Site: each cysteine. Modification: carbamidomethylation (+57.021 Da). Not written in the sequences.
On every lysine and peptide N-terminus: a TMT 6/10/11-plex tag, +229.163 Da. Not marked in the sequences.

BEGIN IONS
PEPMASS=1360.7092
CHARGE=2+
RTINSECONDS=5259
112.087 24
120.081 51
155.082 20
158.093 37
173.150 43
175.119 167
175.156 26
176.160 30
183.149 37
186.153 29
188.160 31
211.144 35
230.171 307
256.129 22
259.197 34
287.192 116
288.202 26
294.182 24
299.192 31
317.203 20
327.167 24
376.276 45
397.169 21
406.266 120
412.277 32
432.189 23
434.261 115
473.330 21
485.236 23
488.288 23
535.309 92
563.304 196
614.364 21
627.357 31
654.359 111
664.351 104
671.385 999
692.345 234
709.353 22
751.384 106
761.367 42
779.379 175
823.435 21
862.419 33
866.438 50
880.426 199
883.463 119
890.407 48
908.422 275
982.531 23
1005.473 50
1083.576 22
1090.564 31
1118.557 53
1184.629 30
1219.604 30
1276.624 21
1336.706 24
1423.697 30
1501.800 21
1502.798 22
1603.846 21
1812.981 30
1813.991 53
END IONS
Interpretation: GFEESEPLTGFLTTVPDGPTQLR
Est. probability: 99%
Monoisotopic mass: 2719.3908 Da
Mass error: +4.8 ppm
Share of listed intensity explained: 88%
Backbone bonds with an ion: 19 of 22
Order not shown by the fragments: P16-D17, P19-Q21
Assignments:
112.087 R-NH3 immonium
120.081 F immonium
155.082 int. GP
158.093 y1-NH3
175.119 y1
183.149 int. PL-CO
211.144 int. PL
230.171 intact tag
256.129 int. GPT
259.197 a1
287.192 b1
288.202 y2
327.167 int. PTQ
406.266 a2
434.261 b2
535.309 a3
563.304 b3
614.364 y5
654.359 y6-NH3
664.351 a4
671.385 y6
692.345 b4
751.384 a5
761.367 b5-H2O
779.379 b5
866.438 y8-NH3
880.426 a6
883.463 y8
890.407 b6-H2O
908.422 b6
982.531 y9
1005.473 b7
1083.576 y10
1090.564 a8
1118.557 b8
1184.629 y11
1219.604 b9
1276.624 b10
1423.697 b11
1501.800 y14
1502.798 y14 isotope
1812.981 y17
1813.991 y17 isotope

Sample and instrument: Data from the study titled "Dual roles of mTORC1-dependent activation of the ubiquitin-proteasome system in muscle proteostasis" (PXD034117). Sample: Mus musculus. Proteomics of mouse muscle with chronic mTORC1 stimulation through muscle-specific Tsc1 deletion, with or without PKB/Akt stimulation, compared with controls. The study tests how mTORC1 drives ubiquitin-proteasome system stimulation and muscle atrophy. Sample conditions: material: skeletal muscle. Proteins were digested with trypsin. Run on Q Exactive HF.